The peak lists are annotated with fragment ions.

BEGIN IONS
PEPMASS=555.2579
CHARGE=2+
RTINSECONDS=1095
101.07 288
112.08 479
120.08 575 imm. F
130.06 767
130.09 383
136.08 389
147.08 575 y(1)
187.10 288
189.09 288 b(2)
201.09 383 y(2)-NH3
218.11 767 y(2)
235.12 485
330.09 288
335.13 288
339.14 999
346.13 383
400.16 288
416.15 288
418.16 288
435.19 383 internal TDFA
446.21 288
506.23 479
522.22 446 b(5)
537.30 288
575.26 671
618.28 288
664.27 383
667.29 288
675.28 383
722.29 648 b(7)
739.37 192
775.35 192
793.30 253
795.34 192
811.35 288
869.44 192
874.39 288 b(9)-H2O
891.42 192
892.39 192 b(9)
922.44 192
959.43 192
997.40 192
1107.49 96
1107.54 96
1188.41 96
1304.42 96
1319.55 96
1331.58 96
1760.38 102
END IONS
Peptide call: STDFAAEVAAQ
Confidence: 0.99
Modifications: none
Formula: C47H72N12O19
Theoretical neutral mass: 1108.5037 Da
Explained intensity: 28%
Observed mass: 1108.501 Da

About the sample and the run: The study looks for phosphoproteins that act downstream of SnRK2 protein kinases in abscisic acid (ABA) signalling in the moss Physcomitrella patens. Phosphoproteomes of a SnRK2 quadruple knockout mutant were measured by label-free LC-MS/MS, presumably alongside wild type. Digestion enzyme: trypsin. What were the spectra measured on? TripleTOF 5600.